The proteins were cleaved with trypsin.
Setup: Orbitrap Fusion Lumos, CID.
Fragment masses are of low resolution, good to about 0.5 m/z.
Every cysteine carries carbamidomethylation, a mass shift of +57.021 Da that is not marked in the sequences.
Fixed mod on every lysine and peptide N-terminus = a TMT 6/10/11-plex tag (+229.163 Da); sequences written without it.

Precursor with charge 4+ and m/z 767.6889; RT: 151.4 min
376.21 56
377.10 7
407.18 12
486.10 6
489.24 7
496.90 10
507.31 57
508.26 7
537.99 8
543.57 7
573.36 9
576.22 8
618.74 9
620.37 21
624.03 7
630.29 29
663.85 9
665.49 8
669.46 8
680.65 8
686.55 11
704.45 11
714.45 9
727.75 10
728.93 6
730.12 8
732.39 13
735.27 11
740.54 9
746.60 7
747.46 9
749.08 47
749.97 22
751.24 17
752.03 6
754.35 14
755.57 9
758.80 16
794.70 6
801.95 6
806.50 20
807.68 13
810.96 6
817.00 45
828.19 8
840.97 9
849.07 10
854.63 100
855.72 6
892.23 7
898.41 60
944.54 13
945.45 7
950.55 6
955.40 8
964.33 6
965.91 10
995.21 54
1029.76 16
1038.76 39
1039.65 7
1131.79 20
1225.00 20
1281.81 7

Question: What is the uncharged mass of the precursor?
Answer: 3066.726 Da; that is (m/z − 1.00728) times 4.

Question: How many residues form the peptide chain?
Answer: A total of 21 residues.

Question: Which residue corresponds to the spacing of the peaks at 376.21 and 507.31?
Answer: The interval measures 131.10 and matches methionine (M), residue mass 131.04.

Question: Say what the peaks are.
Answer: 376.21 is y1 +K, 507.31 is y2 +M, 620.37 is y3 +L, 806.50 is y5 +GE, 496.90 is y6 2+ +W, 704.45 is y10 2+, 407.18 is b3 2+ +LLK, 669.46 is b9 2+, 751.24 is b10 2+ +Y, 944.54 is b13 2+ +CNL, 995.21 is b14 2+ +T, 1038.76 is b15 2+ +S, 1131.79 is b16 2+ +W, 1225.00 is b18 2+ +GE, 489.24 is y2-H2O, 732.39 is y4-NH3, 950.55 is b5-NH3, 1029.76 is b15-H2O 2+, 377.10 is y1 isotope, 508.26 is y2 isotope, 807.68 is y5 isotope

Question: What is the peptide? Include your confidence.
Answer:
* LLKPGGVLTYCNLTSWGELMK | 99%

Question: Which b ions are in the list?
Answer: b3, b9, b10, b13, b14, b15, b16 and b18.

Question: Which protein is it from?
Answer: Guanidinoacetate N-methyltransferase (GAMT, Q14353), residues 159 to 179.